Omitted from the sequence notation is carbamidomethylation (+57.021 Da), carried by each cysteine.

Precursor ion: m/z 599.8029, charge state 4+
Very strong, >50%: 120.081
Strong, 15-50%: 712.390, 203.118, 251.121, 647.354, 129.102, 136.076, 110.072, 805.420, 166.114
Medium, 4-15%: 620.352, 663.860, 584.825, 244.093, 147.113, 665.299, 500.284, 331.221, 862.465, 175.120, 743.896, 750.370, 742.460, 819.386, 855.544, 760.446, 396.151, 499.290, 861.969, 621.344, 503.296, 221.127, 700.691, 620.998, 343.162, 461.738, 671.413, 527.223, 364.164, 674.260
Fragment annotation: [(175.12, "y(1)+ +R"), (331.22, "y(2)+ +R"), (166.11, "y(2)++"), (503.30, "y(8)++"), (584.83, "y(9)++ +Y"), (620.35, "y(10)++ +A"), (663.86, "y(11)++ +S"), (712.39, "y(12)++ +P"), (805.42, "y(14)++ +AD"), (861.97, "y(15)++ +I"), (750.37, "y(19)+++"), (674.26, "b(5)+"), (251.12, "a(2)+"), (396.15, "int EEH"), (110.07, "imm. H"), (120.08, "imm. F"), (136.08, "imm. Y"), (862.47, "y(15)++ iso1")]
Candidate: FMEEHIADPSAYGIYILDRR [0.90]
Modifications: none
Elemental formula: C108H162N28O32S
Calculated monoisotopic mass: 2395.1631 Da
Precursor mass error: +8.1 ppm
Matched intensity: 59%
Bonds covered: 10 of 19
Protein match: Glycogen [starch] synthase, muscle (GYS1, P13807)

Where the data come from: The analysed material came from Homo sapiens. Method used for fragmentation: HCD.